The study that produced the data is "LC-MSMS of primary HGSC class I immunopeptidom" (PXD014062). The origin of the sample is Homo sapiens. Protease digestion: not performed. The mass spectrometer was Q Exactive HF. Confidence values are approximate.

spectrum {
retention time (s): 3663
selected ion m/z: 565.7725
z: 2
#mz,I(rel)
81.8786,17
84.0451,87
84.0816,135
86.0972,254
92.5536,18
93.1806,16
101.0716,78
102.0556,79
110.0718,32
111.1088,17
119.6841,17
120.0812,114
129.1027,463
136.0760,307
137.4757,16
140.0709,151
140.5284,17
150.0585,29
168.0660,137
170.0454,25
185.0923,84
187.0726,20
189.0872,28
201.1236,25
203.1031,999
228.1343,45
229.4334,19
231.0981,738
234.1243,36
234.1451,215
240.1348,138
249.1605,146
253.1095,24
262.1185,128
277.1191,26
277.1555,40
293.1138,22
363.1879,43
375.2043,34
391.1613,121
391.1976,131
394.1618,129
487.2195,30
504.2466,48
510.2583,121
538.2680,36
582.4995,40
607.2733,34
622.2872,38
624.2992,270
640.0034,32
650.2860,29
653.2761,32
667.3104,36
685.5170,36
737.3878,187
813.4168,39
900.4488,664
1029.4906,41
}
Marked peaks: 234.15 y2 +KS, 363.19 y3 +E, 510.26 y4 +F, 624.30 y5 +N, 737.39 y6 +L, 900.45 y7 +Y, 1029.49 y8 +E, 231.10 b2 +TE, 394.16 b3 +Y, 607.27 y5-NH3, 504.25 b8-H2O++, 203.10 a2, 228.13 int. LN, 234.12 int. NF-CO, 249.16 int. YL-CO, 262.12 int. NF, 277.12 int. FE, 277.16 int. YL, 293.11 int. EY, 375.20 int. LNF, 391.16 int. NFE, 391.20 int. YLN, 538.27 int. YLNF, 84.05 E-H2O immonium, 84.08 K-NH3 immonium, 86.10 L/I immonium, 102.06 E immonium, 120.08 F immonium, 136.08 Y immonium
Putative IDs:
- TEYLNFEKS	99%
Modified residues: none
Chemical formula: C51H75N11O18
Calculated monoisotopic mass: 1129.5292 Da
Error: +1.1 ppm
Intensity explained: 76%
Protein: Epithelial splicing regulatory protein 1 (ESRP1, Q6NXG1)
Position in protein: 162-170
Organism: Homo sapiens
Precursor neutral mass: 1129.530 Da